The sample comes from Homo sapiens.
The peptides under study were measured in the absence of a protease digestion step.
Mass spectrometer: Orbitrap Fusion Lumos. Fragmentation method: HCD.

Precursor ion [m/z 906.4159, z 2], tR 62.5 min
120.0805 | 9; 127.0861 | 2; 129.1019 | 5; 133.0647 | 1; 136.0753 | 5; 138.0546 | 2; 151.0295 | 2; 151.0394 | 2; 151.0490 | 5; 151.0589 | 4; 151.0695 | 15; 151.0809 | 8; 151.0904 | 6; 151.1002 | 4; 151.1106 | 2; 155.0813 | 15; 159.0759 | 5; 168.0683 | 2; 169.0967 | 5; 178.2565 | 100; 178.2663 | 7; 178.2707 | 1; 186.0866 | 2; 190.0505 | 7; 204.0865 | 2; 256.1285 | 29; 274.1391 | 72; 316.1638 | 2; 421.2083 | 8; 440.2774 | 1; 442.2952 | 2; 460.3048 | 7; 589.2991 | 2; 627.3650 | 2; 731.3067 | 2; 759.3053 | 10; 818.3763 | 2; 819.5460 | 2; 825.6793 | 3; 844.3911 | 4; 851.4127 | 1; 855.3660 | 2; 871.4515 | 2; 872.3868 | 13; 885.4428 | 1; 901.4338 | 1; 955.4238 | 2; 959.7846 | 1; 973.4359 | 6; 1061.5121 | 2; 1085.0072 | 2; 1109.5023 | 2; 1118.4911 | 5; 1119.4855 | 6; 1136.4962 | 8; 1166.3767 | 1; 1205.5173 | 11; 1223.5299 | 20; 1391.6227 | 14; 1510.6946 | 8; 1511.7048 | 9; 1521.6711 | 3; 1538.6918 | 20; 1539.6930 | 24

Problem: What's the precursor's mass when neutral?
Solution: Neutral mass: 1810.817 Da; formula: (m/z − 1.00728) × 2.

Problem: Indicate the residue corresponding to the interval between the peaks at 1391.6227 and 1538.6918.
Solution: The separation is 147.0691, consistent with phenylalanine (F) at residue mass 147.0684.

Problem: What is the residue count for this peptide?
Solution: Its length is 17 residues.

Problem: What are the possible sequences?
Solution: NADGTYHITYSPAFPGT (99%)

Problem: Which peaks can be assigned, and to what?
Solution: 120.0805 = immonium F | 127.0861 = internal PG-CO | 136.0753 = immonium Y | 155.0813 = internal PG | 159.0759 = y2-H2O+ | 169.0967 = internal PA | 186.0866 = b2+ | 256.1285 = y3-H2O+ | 274.1391 = y3+ | 316.1638 = internal PAF | 421.2083 = y4+ | 589.2991 = y6+ | 731.3067 = a7+ | 759.3053 = b7+ | 818.3763 = b15++ | 844.3911 = a8+ | 855.3660 = b8-NH3+ | 872.3868 = b8+ | 955.4238 = b9-H2O+ | 973.4359 = b9+ | 1118.4911 = b10-H2O+ | 1119.4855 = b10-NH3+ | 1136.4962 = b10+ | 1205.5173 = b11-H2O+ | 1223.5299 = b11+ | 1391.6227 = b13+ | 1510.6946 = a14+ | 1511.7048 = y14+ | 1521.6711 = b14-NH3+ | 1538.6918 = b14+ | 1539.6930 = b14+ M+1

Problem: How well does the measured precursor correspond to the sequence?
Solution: Calculation gives m/z 906.4154, hence an error of +0.6 ppm.

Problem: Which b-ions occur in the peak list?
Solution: b2, b7, b8, b9, b10, b11, b13, b14 and b15.

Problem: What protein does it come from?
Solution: Filamin-C (FLNC, Q14315), residues 1207 to 1223.

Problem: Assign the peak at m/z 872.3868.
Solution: It is b8+ at m/z 872.3868: the first 8 residues (NADGTYHI), charge 1+.